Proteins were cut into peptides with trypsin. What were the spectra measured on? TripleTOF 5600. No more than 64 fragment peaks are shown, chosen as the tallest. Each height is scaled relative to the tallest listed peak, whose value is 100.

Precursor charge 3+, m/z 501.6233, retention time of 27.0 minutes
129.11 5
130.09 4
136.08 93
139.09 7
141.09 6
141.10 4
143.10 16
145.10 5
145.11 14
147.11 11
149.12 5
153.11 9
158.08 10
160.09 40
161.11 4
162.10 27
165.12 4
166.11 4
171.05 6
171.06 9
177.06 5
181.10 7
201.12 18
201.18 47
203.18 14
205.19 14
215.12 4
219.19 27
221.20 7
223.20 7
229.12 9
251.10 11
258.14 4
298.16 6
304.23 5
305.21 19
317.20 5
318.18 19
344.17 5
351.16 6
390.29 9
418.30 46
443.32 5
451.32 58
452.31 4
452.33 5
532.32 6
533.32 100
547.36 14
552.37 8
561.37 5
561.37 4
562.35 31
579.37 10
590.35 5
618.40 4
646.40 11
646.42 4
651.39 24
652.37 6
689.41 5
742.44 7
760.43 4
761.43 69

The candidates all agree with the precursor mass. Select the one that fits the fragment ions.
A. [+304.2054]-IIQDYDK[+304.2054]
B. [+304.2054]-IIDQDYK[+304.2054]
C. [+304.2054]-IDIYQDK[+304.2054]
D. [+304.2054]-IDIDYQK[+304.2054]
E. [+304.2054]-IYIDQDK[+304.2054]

D, [+304.2054]-IDIDYQK[+304.2054].

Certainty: 99%
Assigned peaks:
- 451.32: y1
- 579.37: y2
- 742.44: y3
- 418.30: b1
- 533.32: b2
- 646.40: b3
- 761.43: b4
- 561.37: y2-H2O
- 562.35: y2-NH3
- 390.29: a1
- 618.40: a3
- 201.12: int. DI-CO
- 229.12: int. DI
- 136.08: Imm-Y
- 305.21: whole tag